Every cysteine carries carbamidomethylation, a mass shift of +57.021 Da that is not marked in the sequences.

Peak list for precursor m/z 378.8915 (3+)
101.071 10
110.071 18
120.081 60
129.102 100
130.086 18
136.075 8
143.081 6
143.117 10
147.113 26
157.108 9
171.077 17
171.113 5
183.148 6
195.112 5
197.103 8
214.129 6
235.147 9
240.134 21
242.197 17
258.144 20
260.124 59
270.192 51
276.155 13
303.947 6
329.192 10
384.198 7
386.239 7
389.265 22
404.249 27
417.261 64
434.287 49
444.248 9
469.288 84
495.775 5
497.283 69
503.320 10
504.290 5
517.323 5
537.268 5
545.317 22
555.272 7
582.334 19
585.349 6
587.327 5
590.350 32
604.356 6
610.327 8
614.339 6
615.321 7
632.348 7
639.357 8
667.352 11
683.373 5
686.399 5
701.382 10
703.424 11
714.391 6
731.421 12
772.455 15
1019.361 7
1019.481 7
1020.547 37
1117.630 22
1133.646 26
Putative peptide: RLFQSVKEK, confident, 99%
Elemental formula: C51H87N15O14
Precursor error: -2.7 ppm
Precursor neutral mass: 1133.653 Da
Order not fixed by the main ion series: R1-L2
Fragment annotation: imm(Q) (101.071), imm(F) (120.081), y1-H2O (129.102), y1-NH3 (130.086), y1 (147.113), a2 (242.197), y2-H2O (258.144), b2 (270.192), y2 (276.155), y3-H2O (386.239), a3 (389.265), y3 (404.249), b3 (417.261), y4 (503.320), a4 (517.323), b4 (545.317), y5 (590.350), a5 (604.356), b5-H2O (614.339), b5-NH3 (615.321), b5 (632.348), y6-NH3 (701.382), a6 (703.424), b6-NH3 (714.391), b6 (731.421)

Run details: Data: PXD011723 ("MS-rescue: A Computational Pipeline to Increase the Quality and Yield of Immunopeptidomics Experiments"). The sample analysed here came from Homo sapiens. Was there a digestion step? No, the peptides were measured without protease treatment. The instrument was Orbitrap Fusion Lumos.